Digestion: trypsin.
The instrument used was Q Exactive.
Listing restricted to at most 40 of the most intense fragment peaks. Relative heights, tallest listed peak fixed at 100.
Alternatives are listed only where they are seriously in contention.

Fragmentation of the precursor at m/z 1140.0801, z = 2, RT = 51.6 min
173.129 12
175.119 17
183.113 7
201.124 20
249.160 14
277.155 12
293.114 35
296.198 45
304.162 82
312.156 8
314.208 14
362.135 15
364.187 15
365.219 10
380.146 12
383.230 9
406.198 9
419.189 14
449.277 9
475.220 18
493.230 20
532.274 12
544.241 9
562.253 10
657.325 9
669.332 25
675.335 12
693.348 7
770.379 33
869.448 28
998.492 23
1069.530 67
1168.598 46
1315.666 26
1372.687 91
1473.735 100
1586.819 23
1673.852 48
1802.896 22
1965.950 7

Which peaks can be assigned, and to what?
{"173.129": "a2", "175.119": "y1", "183.113": "b2-H2O", "201.124": "b2", "249.160": "int LY-CO", "277.155": "int LY", "293.114": "int YE", "296.198": "b3-H2O", "304.162": "y2", "314.208": "b3", "362.135": "int YES-H2O", "364.187": "int SLY", "380.146": "int YES", "406.198": "int LYE", "419.189": "y3", "493.230": "int SLYE", "532.274": "y4", "669.332": "y5", "675.335": "b6-H2O", "693.348": "b6", "770.379": "y6", "869.448": "y7", "998.492": "y8", "1069.530": "y9", "1168.598": "y10", "1315.666": "y11", "1372.687": "y12", "1473.735": "y13", "1586.819": "y14", "1673.852": "y15", "1802.896": "y16", "1965.950": "y17"}

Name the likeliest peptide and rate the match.
ISLYESLTGFVAEVTHLDER (99%)

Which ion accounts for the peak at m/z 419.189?
m/z 419.189 corresponds to y3, i.e. the last 3 residues (DER), charge 1+.

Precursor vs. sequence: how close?
Taking 1140.0813 as the calculated m/z, the error equals -1.1 ppm.

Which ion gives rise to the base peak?
That peak, m/z 1473.735, is y13: the last 13 residues (TGFVAEVTHLDER), charge 1+.